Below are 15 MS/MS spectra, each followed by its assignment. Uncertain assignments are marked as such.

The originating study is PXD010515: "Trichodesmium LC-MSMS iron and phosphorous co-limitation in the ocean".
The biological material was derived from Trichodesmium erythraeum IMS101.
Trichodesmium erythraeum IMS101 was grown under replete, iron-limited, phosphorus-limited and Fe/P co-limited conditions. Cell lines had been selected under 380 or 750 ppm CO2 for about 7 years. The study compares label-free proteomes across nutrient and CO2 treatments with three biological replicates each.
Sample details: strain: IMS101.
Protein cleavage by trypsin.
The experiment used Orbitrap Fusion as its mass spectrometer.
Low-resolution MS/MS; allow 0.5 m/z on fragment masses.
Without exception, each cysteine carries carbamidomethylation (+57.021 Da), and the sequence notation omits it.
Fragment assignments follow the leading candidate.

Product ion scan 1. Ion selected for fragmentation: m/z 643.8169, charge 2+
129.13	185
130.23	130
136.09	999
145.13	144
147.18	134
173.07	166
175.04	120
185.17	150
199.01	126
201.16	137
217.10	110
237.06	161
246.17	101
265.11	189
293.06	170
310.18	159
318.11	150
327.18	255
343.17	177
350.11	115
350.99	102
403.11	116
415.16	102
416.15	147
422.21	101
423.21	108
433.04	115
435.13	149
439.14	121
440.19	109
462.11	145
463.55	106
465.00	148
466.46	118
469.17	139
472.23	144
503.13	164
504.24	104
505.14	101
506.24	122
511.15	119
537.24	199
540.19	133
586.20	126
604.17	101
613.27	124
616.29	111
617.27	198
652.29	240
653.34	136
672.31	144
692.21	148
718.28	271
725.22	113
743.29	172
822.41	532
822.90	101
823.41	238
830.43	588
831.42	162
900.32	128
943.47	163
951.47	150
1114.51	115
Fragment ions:
| m/z | ion |
|---|---|
| 147.18 | y1 |
| 310.18 | y2 |
| 423.21 | y3 |
| 537.24 | y4 |
| 652.29 | y5 |
| 822.41 | y7 |
| 951.47 | y8 |
| 1114.51 | y9 |
| 173.07 | b2 |
| 129.13 | y1-H2O |
| 318.11 | b3-H2O |
| 617.27 | b6-H2O |
| 145.13 | a2 |
| 136.09 | imm. Y |
Putative peptide: ATYEGLN(+0.98)NLYK
Confidence: 85%
Not ruled out: ATYEGLNN(+0.98)LYK [10%]
PTMs: deamidation on N7 | Precursor mass error: +0.2 ppm | Protein's organism: Trichodesmium erythraeum | Measured neutral mass: 1285.619 Da

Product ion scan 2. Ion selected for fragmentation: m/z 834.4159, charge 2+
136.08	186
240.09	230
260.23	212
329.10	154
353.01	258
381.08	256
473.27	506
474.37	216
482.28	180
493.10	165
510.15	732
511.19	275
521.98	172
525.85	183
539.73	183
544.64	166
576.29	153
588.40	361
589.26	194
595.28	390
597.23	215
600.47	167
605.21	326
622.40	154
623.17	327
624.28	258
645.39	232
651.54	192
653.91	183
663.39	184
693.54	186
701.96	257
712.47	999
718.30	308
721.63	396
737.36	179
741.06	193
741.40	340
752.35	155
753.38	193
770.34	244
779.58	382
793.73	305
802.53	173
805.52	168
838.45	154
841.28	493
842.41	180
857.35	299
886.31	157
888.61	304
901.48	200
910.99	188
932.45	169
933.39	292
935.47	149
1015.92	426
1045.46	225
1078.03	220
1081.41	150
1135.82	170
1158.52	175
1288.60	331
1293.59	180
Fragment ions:
| m/z | ion |
|---|---|
| 260.23 | y2 |
| 473.27 | y4 |
| 588.40 | y5 |
| 932.45 | y8 |
| 1045.46 | y9 |
| 1158.52 | y10 |
| 741.40 | y13^2 |
| 381.08 | b4 |
| 510.15 | b5 |
| 623.17 | b6 |
| 605.21 | b6-H2O |
| 718.30 | b7-H2O |
| 933.39 | b9-H2O |
| 595.28 | a6 |
| 474.37 | y4+i |
| 511.19 | b5+i |
Putative peptide: DAGHELLNTEN(+0.98)NVIK
Confidence: 85%
Not ruled out: DAGHELLNTENN(+0.98)VIK [10%]
PTMs: deamidation on N11 | Precursor mass error: +0.6 ppm | Protein's organism: Trichodesmium erythraeum | Measured neutral mass: 1666.817 Da

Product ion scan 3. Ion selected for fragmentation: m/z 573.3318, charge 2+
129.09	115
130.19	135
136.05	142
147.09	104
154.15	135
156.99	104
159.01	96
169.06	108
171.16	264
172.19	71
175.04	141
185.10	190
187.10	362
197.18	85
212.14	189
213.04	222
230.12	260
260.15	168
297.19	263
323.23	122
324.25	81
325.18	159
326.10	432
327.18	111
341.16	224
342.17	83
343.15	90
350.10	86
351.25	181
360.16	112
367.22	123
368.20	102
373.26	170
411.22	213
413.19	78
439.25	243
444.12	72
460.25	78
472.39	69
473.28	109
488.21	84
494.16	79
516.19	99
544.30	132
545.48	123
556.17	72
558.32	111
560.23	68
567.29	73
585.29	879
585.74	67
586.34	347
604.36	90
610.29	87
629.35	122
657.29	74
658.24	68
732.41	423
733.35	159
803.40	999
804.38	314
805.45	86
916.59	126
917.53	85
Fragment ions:
| m/z | ion |
|---|---|
| 147.09 | y1 |
| 260.15 | y2 |
| 373.26 | y3 |
| 488.21 | y4 |
| 585.29 | y5 |
| 732.41 | y6 |
| 803.40 | y7 |
| 916.59 | y8 |
| 230.12 | b3 |
| 343.15 | b4 |
| 567.29 | y5-H2O |
| 212.14 | b3-H2O |
| 325.18 | b4-H2O |
| 129.09 | b2 or y1-H2O |
| 733.35 | y6+i |
| 804.38 | y7+i |
| 917.53 | y8+i |
Putative peptide: GATIAFPDLLK
Confidence: 99%
PTMs: none | Precursor mass error: -0.1 ppm | Protein's organism: Trichodesmium erythraeum | Measured neutral mass: 1144.649 Da

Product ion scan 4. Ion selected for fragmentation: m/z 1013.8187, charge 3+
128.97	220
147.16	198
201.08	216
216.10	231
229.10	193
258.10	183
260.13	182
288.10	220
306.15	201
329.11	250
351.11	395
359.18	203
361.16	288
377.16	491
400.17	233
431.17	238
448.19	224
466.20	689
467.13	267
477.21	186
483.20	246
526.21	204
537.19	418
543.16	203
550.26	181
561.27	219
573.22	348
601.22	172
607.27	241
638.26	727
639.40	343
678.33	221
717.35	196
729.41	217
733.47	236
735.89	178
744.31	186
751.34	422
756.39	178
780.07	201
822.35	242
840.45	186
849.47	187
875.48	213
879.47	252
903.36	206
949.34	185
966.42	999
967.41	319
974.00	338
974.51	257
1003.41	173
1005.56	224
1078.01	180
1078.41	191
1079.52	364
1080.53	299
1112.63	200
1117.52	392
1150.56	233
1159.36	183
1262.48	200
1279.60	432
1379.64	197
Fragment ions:
| m/z | ion |
|---|---|
| 147.16 | y1 |
| 351.11 | y3 |
| 466.20 | y4 |
| 537.19 | y5 |
| 638.26 | y6 |
| 751.34 | y7 |
| 879.47 | y8 |
| 966.42 | y9 |
| 1079.52 | y10 |
| 1150.56 | y11 |
| 1279.60 | y12 |
| 306.15 | b3 |
| 377.16 | b4 |
| 128.97 | y1-H2O |
| 288.10 | b3-H2O |
| 359.18 | b4-H2O |
| 822.35 | b15-H2O^2 |
| 448.19 | y4-H2O or a5 |
| 949.34 | b9-H2O or y9-NH3 |
| 467.13 | y4+i |
| 639.40 | y6+i |
| 1080.53 | y10+i |
Putative peptide: ASFAVYNTLADCNSFVEAISQITAN(+0.98)GFK
Confidence: 98%
PTMs: deamidation on N25 | Precursor mass error: +0.4 ppm | Protein's organism: Trichodesmium erythraeum | Measured neutral mass: 3038.434 Da

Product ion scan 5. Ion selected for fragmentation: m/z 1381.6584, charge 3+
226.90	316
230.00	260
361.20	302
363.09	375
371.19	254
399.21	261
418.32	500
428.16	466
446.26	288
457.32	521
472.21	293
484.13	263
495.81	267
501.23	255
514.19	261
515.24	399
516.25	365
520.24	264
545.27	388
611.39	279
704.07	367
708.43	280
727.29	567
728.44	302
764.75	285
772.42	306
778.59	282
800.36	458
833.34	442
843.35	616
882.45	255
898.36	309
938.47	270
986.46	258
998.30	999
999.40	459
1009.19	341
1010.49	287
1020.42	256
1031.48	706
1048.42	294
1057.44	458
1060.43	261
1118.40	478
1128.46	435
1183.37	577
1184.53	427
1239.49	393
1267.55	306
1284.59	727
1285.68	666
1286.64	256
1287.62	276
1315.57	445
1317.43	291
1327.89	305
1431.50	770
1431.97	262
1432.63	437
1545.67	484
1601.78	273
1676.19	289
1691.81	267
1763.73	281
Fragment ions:
| m/z | ion |
|---|---|
| 363.09 | y3 |
| 998.30 | y9 |
| 1183.37 | y11 |
| 1284.59 | y12 |
| 1431.50 | y13 |
| 1691.81 | y15 |
| 938.47 | y17^2 |
| 1031.48 | b10 |
| 1315.57 | b13 |
| 1601.78 | b31^2 |
| 371.19 | b4-H2O |
| 484.13 | b5-H2O |
| 727.29 | b7-H2O |
| 1545.67 | b15-H2O |
| 1010.49 | b20-H2O^2 |
| 1287.62 | a13 |
| 728.44 | b7-H2O+i |
| 999.40 | y9+i |
| 1184.53 | y11+i |
| 1285.68 | y12+i |
Putative peptide: LAGFLQDNATQGVFTGNSDTQTIAFLFTGQGSQYAEMGR picked at isotope +1
Confidence: 85%
PTMs: none | Protein's organism: Trichodesmium erythraeum | Measured neutral mass: 4141.953 Da (M+1 peak)

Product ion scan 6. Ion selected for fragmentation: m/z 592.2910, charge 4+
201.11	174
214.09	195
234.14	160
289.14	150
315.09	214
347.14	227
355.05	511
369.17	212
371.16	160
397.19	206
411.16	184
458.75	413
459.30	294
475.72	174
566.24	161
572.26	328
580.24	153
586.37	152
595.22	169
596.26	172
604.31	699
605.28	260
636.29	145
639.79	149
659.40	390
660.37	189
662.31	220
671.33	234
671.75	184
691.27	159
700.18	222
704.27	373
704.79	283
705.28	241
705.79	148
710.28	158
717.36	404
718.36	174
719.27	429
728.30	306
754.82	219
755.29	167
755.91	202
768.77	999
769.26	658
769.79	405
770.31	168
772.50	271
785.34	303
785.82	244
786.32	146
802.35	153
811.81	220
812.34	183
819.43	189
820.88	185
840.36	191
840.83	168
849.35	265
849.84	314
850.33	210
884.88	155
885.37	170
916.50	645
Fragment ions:
| m/z | ion |
|---|---|
| 234.14 | y2 |
| 347.14 | y3 |
| 604.31 | y5 |
| 717.36 | y6 |
| 671.33 | y12^2 |
| 728.30 | y13^2 |
| 785.34 | y14^2 |
| 820.88 | y15^2 |
| 849.84 | y16^2 |
| 884.88 | y17^2 |
| 214.09 | b2 |
| 704.27 | b15^2 |
| 768.77 | b16^2 |
| 580.24 | b6-H2O |
| 315.09 | a3 |
| 605.28 | y5+i |
| 718.36 | y6+i |
Putative peptide: VNEALAAGADLAGSEELIEQISK with a calcium ion in place of two protons (+37.947 Da) (unlocalised)
Confidence: 90%
Protein's organism: Trichodesmium erythraeum | Measured neutral mass: 2365.135 Da

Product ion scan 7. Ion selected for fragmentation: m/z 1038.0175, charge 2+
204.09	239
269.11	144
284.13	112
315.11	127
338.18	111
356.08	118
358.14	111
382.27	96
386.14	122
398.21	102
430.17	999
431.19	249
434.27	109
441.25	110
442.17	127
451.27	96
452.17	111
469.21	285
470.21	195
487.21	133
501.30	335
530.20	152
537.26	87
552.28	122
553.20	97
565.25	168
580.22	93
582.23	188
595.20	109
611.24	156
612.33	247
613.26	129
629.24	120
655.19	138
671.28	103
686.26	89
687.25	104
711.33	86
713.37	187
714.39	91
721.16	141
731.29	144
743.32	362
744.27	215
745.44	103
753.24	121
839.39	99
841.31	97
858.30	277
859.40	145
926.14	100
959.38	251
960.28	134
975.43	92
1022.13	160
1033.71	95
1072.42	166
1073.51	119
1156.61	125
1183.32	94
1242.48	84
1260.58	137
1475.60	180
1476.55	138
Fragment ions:
| m/z | ion |
|---|---|
| 204.09 | y2 |
| 430.17 | y4 |
| 501.30 | y5 |
| 629.24 | y6 |
| 744.27 | y7 |
| 858.30 | y8 |
| 959.38 | y9 |
| 1072.42 | y10 |
| 1260.58 | y12 |
| 1475.60 | y14 |
| 315.11 | b3 |
| 386.14 | b4 |
| 487.21 | b5 |
| 611.24 | y6-H2O |
| 841.31 | y8-NH3 |
| 469.21 | b5-H2O |
| 582.23 | b6-H2O |
| 358.14 | a4 |
| 975.43 | a10 |
| 431.19 | y4+i |
| 745.44 | y7+i |
| 859.40 | y8+i |
| 960.28 | y9+i |
| 1073.51 | y10+i |
| 1476.55 | y14+i |
Putative peptide: LSNATITNSTITNN(+0.98)QAPEGK
Confidence: 55%
Not ruled out: LSNATITNSTITN(+0.98)NQAPEGK [40%]
Protein's organism: Trichodesmium erythraeum | Measured neutral mass: 2074.020 Da

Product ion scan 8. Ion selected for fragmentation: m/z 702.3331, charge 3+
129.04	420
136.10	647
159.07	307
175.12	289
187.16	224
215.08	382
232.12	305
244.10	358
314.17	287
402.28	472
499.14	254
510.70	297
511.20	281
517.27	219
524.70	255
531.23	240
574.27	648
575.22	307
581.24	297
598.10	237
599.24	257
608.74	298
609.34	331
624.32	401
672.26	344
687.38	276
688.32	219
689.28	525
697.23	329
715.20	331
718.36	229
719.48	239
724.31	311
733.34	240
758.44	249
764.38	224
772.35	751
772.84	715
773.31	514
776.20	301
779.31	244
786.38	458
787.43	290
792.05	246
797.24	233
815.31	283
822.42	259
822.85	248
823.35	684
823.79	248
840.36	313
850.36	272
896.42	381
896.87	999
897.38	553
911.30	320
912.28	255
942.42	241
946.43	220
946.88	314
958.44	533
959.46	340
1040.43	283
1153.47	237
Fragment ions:
| m/z | ion |
|---|---|
| 175.12 | y1 |
| 402.28 | y3 |
| 517.27 | y4 |
| 574.27 | y5 |
| 687.38 | y6 |
| 786.38 | y7 |
| 958.44 | y9 |
| 724.31 | y13^2 |
| 772.35 | y14^2 |
| 823.35 | y15^2 |
| 896.87 | y16^2 |
| 946.43 | y17^2 |
| 215.08 | b2 |
| 314.17 | b3 |
| 911.30 | b8 |
| 524.70 | b9^2 |
| 499.14 | y4-H2O |
| 187.16 | a2 |
| 598.10 | y11^2 or y16^3 |
| 575.22 | y5+i |
| 787.43 | y7+i |
| 959.46 | y9+i |
Putative peptide: VDVFTPDDHVGDVIGDLNR and a sodium ion in place of a proton (+21.982 Da), position not fixed by the fragments
Confidence: 90%
Protein's organism: Trichodesmium erythraeum | Measured neutral mass: 2103.977 Da

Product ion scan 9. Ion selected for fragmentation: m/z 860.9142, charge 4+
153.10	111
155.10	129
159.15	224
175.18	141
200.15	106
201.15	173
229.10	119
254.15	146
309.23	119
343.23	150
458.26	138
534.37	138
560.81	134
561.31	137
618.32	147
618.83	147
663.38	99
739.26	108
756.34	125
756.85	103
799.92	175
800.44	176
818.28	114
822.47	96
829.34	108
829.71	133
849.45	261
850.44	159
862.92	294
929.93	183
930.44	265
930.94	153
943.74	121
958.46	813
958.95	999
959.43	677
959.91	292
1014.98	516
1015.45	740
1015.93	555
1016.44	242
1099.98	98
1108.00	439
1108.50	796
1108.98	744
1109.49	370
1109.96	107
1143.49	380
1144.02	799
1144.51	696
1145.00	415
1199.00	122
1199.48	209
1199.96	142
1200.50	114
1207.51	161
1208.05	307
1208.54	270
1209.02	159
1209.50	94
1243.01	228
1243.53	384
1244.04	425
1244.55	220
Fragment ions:
| m/z | ion |
|---|---|
| 175.18 | y1 |
| 534.37 | y4 |
| 663.38 | y5 |
| 849.45 | y7 |
| 560.81 | y9^2 |
| 618.32 | y10^2 |
| 756.34 | y12^2 |
| 930.44 | y15^2 |
| 958.95 | y16^2 |
| 1015.45 | y17^2 |
| 1108.50 | y18^2 |
| 739.26 | y18^3 |
| 1144.02 | y19^2 |
| 1208.05 | y20^2 |
| 1243.53 | y21^2 |
| 829.34 | y21^3 |
| 254.15 | b3 |
| 1208.54 | b13-H2O |
| 159.15 | imm. W |
| 850.44 | y7+i |
Putative peptide: VGPMNN(+0.98)GDGLAQAWLGHPIFEDRDGEELFVR
Confidence: 75%
Not ruled out: VGPMN(+0.98)NGDGLAQAWLGHPIFEDRDGEELFVR [15%]; VGPMNNGDGLAQ(+0.98)AWLGHPIFEDRDGEELFVR [5%]
Protein's organism: Trichodesmium erythraeum | Measured neutral mass: 3439.628 Da

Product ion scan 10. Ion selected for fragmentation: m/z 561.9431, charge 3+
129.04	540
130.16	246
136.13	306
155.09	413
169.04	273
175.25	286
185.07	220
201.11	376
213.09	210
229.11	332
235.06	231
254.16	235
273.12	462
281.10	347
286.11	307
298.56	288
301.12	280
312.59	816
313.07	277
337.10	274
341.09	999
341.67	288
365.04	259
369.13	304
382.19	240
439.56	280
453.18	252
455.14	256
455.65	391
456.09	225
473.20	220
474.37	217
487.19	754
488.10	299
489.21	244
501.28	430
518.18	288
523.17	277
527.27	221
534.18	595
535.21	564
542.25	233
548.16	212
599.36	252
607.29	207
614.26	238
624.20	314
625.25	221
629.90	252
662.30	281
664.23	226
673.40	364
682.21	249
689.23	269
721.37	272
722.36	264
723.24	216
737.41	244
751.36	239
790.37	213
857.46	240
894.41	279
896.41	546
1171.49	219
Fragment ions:
| m/z | ion |
|---|---|
| 281.10 | y2 |
| 534.18 | y5 |
| 662.30 | y6 |
| 453.18 | y8^2 |
| 599.36 | y11^2 |
| 301.12 | b2 |
| 487.19 | b4 |
| 624.20 | b5 |
| 312.59 | b5^2 |
| 341.09 | b6^2 |
| 455.65 | b8^2 |
| 664.23 | b6-NH3 |
| 273.12 | a2 |
| 136.13 | imm. Y |
| 488.10 | b4+i |
Putative peptide: HYAN(+0.98)HGVELKPGVDF
Confidence: 95%
PTMs: deamidation on N4 | Precursor mass error: +1.3 ppm | Protein's organism: Trichodesmium erythraeum | Measured neutral mass: 1682.807 Da

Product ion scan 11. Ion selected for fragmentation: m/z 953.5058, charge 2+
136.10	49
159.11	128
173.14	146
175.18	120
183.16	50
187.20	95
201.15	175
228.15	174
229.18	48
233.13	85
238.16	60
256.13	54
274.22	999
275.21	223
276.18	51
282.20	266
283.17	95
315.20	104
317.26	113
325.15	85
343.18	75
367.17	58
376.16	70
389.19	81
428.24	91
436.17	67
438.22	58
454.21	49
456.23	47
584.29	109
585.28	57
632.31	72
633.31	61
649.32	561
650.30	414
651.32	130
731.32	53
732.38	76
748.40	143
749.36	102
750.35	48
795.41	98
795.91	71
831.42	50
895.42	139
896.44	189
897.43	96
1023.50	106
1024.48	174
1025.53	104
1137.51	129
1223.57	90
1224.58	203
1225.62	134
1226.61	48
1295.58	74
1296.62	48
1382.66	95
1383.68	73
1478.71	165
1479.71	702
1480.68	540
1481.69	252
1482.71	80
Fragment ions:
| m/z | ion |
|---|---|
| 175.18 | y1 |
| 274.22 | y2 |
| 389.19 | y3 |
| 649.32 | y5 |
| 748.40 | y6 |
| 895.42 | y7 |
| 1023.50 | y8 |
| 1223.57 | y10 |
| 1478.71 | y13 |
| 201.15 | b2 |
| 428.24 | b4 |
| 256.13 | y2-H2O |
| 632.31 | y5-NH3 |
| 731.32 | y6-NH3 |
| 183.16 | b2-H2O |
| 282.20 | b3-H2O |
| 173.14 | a2 |
| 584.29 | a6 |
| 136.10 | imm. Y |
Putative peptide: ISVQPSASLQFVPYDVR
Confidence: 99%
PTMs: none | Precursor mass error: -1.3 ppm | Protein's organism: Trichodesmium erythraeum | Measured neutral mass: 1904.997 Da

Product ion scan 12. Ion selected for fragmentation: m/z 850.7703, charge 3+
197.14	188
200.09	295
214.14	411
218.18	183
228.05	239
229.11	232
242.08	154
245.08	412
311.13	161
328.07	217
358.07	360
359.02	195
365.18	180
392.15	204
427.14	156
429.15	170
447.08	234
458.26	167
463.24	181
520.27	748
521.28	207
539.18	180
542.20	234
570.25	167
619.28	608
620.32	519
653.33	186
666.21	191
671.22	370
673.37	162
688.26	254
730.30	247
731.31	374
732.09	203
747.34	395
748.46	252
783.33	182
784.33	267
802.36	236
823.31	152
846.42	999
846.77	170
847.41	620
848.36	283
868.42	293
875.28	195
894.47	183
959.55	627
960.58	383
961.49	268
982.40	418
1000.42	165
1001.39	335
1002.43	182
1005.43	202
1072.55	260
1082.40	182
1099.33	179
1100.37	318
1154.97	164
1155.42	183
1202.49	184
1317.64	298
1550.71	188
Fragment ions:
| m/z | ion |
|---|---|
| 218.18 | y2 |
| 392.15 | y4 |
| 463.24 | y5 |
| 520.27 | y6 |
| 619.28 | y7 |
| 747.34 | y8 |
| 846.42 | y9 |
| 959.55 | y10 |
| 1072.55 | y11 |
| 1550.71 | y15 |
| 875.28 | y17^2 |
| 1155.42 | y22^2 |
| 242.08 | b2 |
| 688.26 | b6 |
| 1000.42 | b9 |
| 1099.33 | b10 |
| 200.09 | y2-H2O |
| 730.30 | y8-NH3 |
| 311.13 | b3-H2O |
| 427.14 | b4-NH3 |
| 542.20 | b5-NH3 |
| 671.22 | b6-NH3 |
| 783.33 | b7-H2O |
| 784.33 | b7-NH3 |
| 982.40 | b9-H2O |
| 1082.40 | b10-NH3 |
| 214.14 | a2 |
| 1202.49 | b23^2 or y23-H2O^2 |
| 521.28 | y6+i |
| 960.58 | y10+i |
Putative peptide: QLSDDEIAQVIDEIIVQVGASSAK and a sodium ion in place of a proton (+21.982 Da), position not fixed by the fragments
Confidence: 90%
Protein's organism: Trichodesmium erythraeum | Measured neutral mass: 2549.289 Da

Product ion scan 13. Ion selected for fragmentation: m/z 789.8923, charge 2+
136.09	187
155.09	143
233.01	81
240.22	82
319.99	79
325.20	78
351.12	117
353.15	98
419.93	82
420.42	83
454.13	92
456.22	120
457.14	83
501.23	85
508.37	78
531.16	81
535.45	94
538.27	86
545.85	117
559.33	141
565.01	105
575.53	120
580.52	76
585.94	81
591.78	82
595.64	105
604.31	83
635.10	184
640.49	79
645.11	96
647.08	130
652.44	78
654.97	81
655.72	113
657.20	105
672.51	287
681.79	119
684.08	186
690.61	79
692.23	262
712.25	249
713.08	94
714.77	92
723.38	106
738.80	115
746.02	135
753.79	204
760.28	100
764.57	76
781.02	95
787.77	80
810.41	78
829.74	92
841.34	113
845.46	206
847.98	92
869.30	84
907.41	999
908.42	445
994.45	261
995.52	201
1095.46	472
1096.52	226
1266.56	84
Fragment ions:
| m/z | ion |
|---|---|
| 810.41 | y8 |
| 907.41 | y9 |
| 994.45 | y10 |
| 1095.46 | y11 |
| 681.79 | y14^2 |
| 353.15 | b4-H2O |
| 456.22 | a5 |
| 781.02 | parent-H2O^2 |
| 136.09 | imm. Y |
| 908.42 | y9+i |
| 995.52 | y10+i |
| 1096.52 | y11+i |
Putative peptide: ESPGLTSPGGGVYTTR
Confidence: 90%
PTMs: none | Precursor mass error: +0.9 ppm | Protein's organism: Trichodesmium erythraeum | Measured neutral mass: 1577.770 Da

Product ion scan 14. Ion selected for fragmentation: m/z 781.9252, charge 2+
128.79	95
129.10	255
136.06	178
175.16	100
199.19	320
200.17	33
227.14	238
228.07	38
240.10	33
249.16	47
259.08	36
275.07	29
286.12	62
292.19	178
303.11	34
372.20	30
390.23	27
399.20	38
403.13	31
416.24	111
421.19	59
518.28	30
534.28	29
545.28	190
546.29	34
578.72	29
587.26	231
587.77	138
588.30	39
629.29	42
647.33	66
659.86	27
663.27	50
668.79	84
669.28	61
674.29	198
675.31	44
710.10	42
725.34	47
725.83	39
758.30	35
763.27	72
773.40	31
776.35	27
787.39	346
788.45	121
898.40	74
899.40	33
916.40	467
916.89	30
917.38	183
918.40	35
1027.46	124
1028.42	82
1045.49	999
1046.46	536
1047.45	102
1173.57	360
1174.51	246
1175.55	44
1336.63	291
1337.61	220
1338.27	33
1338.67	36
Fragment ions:
| m/z | ion |
|---|---|
| 175.16 | y1 |
| 303.11 | y2 |
| 416.24 | y3 |
| 545.28 | y4 |
| 674.29 | y5 |
| 787.39 | y6 |
| 916.40 | y7 |
| 1045.49 | y8 |
| 1173.57 | y9 |
| 587.26 | y9^2 |
| 1336.63 | y10 |
| 668.79 | y10^2 |
| 725.34 | y11^2 |
| 227.14 | b2 |
| 390.23 | b3 |
| 518.28 | b4 |
| 647.33 | b5 |
| 776.35 | b6 |
| 286.12 | y2-NH3 |
| 399.20 | y3-NH3 |
| 898.40 | y7-H2O |
| 1027.46 | y8-H2O |
| 372.20 | b3-H2O |
| 629.29 | b5-H2O |
| 758.30 | b6-H2O |
| 199.19 | a2 |
| 136.06 | imm. Y |
| 546.29 | y4+i |
| 675.31 | y5+i |
| 788.45 | y6+i |
| 1046.46 | y8+i |
| 1174.51 | y9+i |
| 1337.61 | y10+i |
Putative peptide: ILYKEELEELQR
Confidence: 99%
PTMs: none | Precursor mass error: +0.4 ppm | Protein's organism: Trichodesmium erythraeum | Measured neutral mass: 1561.836 Da

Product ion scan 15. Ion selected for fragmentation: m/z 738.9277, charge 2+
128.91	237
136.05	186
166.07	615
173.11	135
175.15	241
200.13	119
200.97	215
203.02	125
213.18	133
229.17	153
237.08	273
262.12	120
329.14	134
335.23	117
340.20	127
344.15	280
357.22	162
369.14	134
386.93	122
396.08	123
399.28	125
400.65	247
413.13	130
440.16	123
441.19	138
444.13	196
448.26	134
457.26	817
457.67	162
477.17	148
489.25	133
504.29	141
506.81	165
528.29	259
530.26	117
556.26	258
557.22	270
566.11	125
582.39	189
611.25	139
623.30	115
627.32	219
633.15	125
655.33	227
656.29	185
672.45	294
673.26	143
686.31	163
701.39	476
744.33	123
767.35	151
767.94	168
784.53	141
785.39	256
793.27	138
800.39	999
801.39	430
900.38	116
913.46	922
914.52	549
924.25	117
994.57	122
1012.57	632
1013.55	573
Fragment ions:
| m/z | ion |
|---|---|
| 166.07 | y1 |
| 237.08 | y2 |
| 457.26 | b5 |
| 701.39 | b7 |
| 800.39 | b8 |
| 913.46 | b9 |
| 1012.57 | b10 |
| 369.14 | b4-NH3 |
| 440.16 | b5-NH3 |
| 994.57 | b10-H2O |
| 200.13 | a2 |
| 801.39 | b8+i |
| 914.52 | b9+i |
Putative peptide: KVGTAPFVLVVEAF
Confidence: 99%
PTMs: none | Precursor mass error: +1.4 ppm | Protein's organism: Trichodesmium erythraeum | Measured neutral mass: 1475.841 Da